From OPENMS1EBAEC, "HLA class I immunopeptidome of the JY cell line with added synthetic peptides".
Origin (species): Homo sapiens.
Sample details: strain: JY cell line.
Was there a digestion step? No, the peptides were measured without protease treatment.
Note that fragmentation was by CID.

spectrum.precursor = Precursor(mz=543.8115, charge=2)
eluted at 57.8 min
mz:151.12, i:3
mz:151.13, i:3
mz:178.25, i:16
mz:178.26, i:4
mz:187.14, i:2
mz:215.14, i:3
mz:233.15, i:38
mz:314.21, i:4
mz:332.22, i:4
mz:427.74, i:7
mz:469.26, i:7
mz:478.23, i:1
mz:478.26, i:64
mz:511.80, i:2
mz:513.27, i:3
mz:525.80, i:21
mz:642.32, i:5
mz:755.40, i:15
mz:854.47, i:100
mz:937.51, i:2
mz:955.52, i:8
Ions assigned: 215.14 = y2-H2O; 233.15 = y2; 314.21 = y3-H2O; 332.22 = y3; 427.74 = b7++; 469.26 = b8-H2O++; 478.26 = b8++; 513.27 = b4; 642.32 = b5; 755.40 = b6; 854.47 = b7; 937.51 = b8-H2O; 955.52 = b8
Proposed sequence: RLQDELVTL
Certainty: secure
Modified residues: none; Elemental formula: C47H83N13O16; Theoretical neutral mass: 1085.6081 Da; Share of listed intensity explained: 83%; Bonds covered: 5 of 8; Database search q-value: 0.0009; From protein: Microtubule-actin cross-linking factor 1, isoforms 1/2/3/4/5 (MACF1, Q9UPN3); Location: 511-519; Observed mass: 1085.608 Da; Stretches of unproven order: R1-D4